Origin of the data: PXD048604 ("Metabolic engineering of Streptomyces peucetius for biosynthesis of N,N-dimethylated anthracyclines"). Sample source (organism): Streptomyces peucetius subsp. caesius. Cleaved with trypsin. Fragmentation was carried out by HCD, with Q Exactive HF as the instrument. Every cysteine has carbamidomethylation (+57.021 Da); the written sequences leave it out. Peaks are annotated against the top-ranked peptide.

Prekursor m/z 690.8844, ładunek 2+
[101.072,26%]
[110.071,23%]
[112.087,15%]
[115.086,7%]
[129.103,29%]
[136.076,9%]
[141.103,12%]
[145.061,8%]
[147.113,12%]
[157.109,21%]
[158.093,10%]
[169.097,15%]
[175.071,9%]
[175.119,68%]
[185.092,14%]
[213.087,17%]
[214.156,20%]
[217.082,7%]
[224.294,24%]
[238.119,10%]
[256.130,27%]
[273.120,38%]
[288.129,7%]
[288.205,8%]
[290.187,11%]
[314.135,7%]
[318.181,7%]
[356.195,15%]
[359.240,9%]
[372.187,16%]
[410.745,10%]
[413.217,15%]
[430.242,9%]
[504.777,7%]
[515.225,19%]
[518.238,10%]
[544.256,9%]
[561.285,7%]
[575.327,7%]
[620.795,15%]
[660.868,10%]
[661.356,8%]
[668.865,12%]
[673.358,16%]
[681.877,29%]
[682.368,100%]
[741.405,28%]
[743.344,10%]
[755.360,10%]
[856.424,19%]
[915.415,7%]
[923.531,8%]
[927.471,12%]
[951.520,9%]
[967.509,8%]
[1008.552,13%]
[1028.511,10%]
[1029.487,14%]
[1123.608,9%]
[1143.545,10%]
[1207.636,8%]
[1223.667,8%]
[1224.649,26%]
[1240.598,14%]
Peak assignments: y1 175.119 | y4 430.242 | y5 561.285 | y7 755.360 | y9 967.509 | y11 1123.608 | y12 1224.649 | b8 2+ 410.745 | b9 951.520 | b10 1008.552 | b10 2+ 504.777 | y1-H2O 157.109 | y1-NH3 158.093 | y3-NH3 356.195 | y4-NH3 413.217 | y5-NH3 544.256 | y12-NH3 1207.636 | a9 923.531 | precursor-H2O 2+ 681.877 | precursor-NH3 2+ 682.368 | int(GPT-H2O) 238.119 | int(GPT) 256.130 | immonium H 110.071 | immonium R-NH3 112.087
Possible peptides:
* RTGVVIGHMGPTR, 0.99
Formula: C58H101N21O16S; Calculated mass: 1379.7456 Da; Error: +6.3 ppm; Cleavages seen: 8 of 12; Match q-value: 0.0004; Precursor neutral mass: 1379.754 Da; Order not shown by the fragments: G3-V4, V5-I6, G7-H8, P11-T12